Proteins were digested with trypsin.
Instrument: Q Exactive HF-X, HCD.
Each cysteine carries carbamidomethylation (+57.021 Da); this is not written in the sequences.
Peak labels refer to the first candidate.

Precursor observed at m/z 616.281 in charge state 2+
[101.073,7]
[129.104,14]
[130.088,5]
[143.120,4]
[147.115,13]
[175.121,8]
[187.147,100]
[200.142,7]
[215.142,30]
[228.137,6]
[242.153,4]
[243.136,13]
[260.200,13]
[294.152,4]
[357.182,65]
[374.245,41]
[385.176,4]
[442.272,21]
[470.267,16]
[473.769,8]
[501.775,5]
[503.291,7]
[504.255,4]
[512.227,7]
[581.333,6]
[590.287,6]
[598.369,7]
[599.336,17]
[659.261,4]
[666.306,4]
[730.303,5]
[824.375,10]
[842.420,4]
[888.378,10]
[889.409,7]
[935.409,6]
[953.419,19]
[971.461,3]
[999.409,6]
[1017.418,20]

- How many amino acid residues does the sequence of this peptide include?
  It has 11 residues.

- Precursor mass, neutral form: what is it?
  1230.547 Da, obtained as 2 × (m/z − 1.00728).

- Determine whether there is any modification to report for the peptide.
  Yes, oxidation on M7 and oxidation on M10.

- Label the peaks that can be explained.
  y1-H2O at 129.10, y1-NH3 at 130.09, y1 at 147.12, a2 at 187.15, b2 at 215.14, y2 at 294.15, y4 at 512.23, y5 at 659.26, y6-CH4SO at 666.31, y6 at 730.30, y8-CH4SO at 824.38, y8 at 888.38, y9-CH4SO at 953.42, y9-H2O at 999.41, y9 at 1017.42

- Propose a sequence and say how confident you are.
  TIEGTAM[Oxidation]SMM[Oxidation]K
Est. probability: 0.90
Competing matches: TIEGTAM[Oxidation]SM[Oxidation]MK (0.05)

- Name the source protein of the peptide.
  Phosphate acyltransferase (plsX, A0AAW8R9F9, Carnobacterium divergens), residues 235 to 245 (shared; other genes: 1).

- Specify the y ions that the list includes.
  y1, y2, y4, y5, y6, y8 and y9.

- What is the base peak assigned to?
  You are looking at a2 at m/z 187.147, which corresponds to the first 2 residues (TI), charge 1+, minus CO.

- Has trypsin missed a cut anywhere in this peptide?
  Zero.